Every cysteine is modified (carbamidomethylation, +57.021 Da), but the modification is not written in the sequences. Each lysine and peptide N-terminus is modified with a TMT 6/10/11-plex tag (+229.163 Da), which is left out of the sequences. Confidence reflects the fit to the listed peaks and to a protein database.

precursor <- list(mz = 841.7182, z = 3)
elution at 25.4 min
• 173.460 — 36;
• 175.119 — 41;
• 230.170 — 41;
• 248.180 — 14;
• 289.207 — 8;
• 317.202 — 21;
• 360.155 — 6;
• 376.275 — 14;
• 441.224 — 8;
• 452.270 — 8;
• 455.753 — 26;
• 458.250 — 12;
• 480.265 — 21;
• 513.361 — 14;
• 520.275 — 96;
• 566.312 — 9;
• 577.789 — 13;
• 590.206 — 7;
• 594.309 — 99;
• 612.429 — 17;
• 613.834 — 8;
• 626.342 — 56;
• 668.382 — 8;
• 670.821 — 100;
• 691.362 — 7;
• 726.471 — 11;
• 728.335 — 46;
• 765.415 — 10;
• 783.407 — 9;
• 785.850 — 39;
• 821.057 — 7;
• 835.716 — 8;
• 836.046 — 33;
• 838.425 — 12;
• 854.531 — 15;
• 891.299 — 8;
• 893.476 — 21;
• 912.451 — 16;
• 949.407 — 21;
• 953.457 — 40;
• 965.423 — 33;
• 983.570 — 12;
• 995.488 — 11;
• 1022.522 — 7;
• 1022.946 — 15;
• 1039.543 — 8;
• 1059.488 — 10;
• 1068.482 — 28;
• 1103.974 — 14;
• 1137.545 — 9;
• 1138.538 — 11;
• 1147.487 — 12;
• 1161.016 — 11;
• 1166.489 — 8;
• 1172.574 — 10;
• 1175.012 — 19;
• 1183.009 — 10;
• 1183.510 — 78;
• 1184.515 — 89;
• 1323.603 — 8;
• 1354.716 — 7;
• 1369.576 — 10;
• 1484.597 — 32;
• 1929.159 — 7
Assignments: 175.119 y1 +R | 458.250 y3 +PW | 626.342 y5 +PA | 455.753 y8 2+ +GAR | 1039.543 y9 +E | 520.275 y9 2+ | 577.789 y10 2+ +D | 670.821 y12 2+ +GE | 728.335 y13 2+ +D | 785.850 y14 2+ +D | 965.423 y17 2+ +PFD | 1103.974 y19 2+ +YN | 317.202 b1 +S | 480.265 b2 +Y | 594.309 b3 +N | 691.362 b4 +P | 838.425 b5 +F | 953.457 b6 +D | 1068.482 b7 +D | 1183.510 b8 +D | 1369.576 b10 +GE | 1484.597 b11 +D | 949.407 b15 2+ | 1175.012 b19 2+ | 441.224 y3-NH3 | 765.415 y6-NH3 | 893.476 y8-NH3 | 1022.522 y9-NH3 | 1137.545 y10-NH3 | 1323.603 y12-NH3 | 1166.489 b8-NH3 | 289.207 a1 | 452.270 a2 | 566.312 a3 | 835.716 parent-H2O 3+ | 836.046 parent-NH3 3+ | 360.155 int(PFD) | 590.206 int(PFDDD) | 230.170 cleaved tag | 1138.538 y10-NH3 isotope | 1184.515 b8 isotope
Putative IDs:
- SYNPFDDDGEDEGARPAPWR - firm
Monoisotopic mass: 2522.1301 Da
Precursor error: +1.0 ppm
Bonds covered: 14 of 19
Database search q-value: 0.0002
Observed mass: 2522.133 Da

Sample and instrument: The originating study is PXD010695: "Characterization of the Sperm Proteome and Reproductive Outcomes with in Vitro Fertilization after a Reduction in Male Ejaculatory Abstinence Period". The specimen is from Homo sapiens. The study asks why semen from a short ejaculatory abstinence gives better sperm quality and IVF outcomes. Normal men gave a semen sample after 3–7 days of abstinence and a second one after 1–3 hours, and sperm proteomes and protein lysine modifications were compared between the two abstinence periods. Recorded for this sample: material: sperm from semen; clinical group: normal. Enzyme: trypsin. The peptide ions were fragmented by HCD; the mass spectrometer was Orbitrap Fusion.